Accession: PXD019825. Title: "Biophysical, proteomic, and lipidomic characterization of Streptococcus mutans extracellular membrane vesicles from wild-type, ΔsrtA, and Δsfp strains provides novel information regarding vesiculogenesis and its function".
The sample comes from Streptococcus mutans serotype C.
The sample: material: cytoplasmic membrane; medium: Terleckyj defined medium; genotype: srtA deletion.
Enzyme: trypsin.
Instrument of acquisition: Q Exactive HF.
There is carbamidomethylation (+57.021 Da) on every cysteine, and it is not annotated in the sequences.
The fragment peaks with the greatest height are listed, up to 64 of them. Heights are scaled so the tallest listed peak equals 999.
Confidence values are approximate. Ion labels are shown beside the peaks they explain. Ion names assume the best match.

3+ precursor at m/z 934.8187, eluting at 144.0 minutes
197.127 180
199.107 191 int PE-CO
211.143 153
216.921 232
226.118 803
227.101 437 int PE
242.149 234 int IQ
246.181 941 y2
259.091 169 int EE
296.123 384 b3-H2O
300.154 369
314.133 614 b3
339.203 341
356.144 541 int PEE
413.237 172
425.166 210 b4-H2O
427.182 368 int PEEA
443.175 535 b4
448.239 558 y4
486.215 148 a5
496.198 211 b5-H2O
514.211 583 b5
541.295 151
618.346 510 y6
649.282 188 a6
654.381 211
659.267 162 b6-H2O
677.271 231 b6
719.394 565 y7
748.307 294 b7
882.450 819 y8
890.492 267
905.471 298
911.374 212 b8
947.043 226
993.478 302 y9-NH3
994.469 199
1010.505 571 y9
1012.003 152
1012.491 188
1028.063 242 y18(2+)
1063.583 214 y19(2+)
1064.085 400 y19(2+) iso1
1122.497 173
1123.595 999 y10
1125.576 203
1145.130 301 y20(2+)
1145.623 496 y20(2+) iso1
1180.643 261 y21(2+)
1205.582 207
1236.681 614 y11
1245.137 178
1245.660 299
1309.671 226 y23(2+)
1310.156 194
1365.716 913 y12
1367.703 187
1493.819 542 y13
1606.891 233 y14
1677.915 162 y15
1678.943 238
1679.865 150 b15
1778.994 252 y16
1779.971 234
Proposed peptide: SPEEAYAYLTALKEIIQYTGISDVK
Conf.: secure
Close rivals: none found
Mods: none
Formula: C128H200N28O42
Calculated monoisotopic mass: 2801.4375 Da
Precursor error: -1.1 ppm
Share of listed intensity explained: 73%
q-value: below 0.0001
Taxon: Streptococcus mutans
Measured neutral mass: 2801.434 Da
Residues whose order the peaks leave open: S1-P2, G20-I21, S22-D23, V24-K25